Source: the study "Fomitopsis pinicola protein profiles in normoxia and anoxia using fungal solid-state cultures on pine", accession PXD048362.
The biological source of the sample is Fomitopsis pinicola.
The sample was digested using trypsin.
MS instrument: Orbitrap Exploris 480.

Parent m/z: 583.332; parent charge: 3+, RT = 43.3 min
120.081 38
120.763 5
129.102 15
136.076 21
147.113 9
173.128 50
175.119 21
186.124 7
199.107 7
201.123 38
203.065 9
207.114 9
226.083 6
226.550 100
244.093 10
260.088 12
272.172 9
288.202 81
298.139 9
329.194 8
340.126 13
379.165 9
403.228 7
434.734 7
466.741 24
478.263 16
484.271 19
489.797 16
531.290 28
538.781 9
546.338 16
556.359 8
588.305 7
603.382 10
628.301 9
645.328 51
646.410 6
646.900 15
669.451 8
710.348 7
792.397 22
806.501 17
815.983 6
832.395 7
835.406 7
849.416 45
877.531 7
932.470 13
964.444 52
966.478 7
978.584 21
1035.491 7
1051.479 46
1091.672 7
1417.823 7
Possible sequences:
  ENNVSIITAHVVK[Methyl]GPR (likely)
Measured neutral mass: 1746.974 Da
Identified fragments:
120.081 38 ?
120.763 5 ?
129.102 15 ?
136.076 21 ?
147.113 9 ?
173.128 50 ?
175.119 21 y1
186.124 7 ?
199.107 7 ?
201.123 38 ?
203.065 9 ?
207.114 9 ?
226.083 6 b2-H2O
226.550 100 ?
244.093 10 b2
260.088 12 ?
272.172 9 y2
288.202 81 ?
298.139 9 ?
329.194 8 y3
340.126 13 b3-H2O
379.165 9 ?
403.228 7 ?
434.734 7 ?
466.741 24 ?
478.263 16 ?
484.271 19 ?
489.797 16 y9 2+
531.290 28 ?
538.781 9 ?
546.338 16 y10 2+
556.359 8 ?
588.305 7 ?
603.382 10 ?
628.301 9 ?
645.328 51 ?
646.410 6 ?
646.900 15 ?
669.451 8 ?
710.348 7 ?
792.397 22 ?
806.501 17 y7
815.983 6 ?
832.395 7 ?
835.406 7 ?
849.416 45 ?
877.531 7 y8
932.470 13 ?
964.444 52 ?
966.478 7 ?
978.584 21 y9
1035.491 7 ?
1051.479 46 ?
1091.672 7 y10
1417.823 7 ?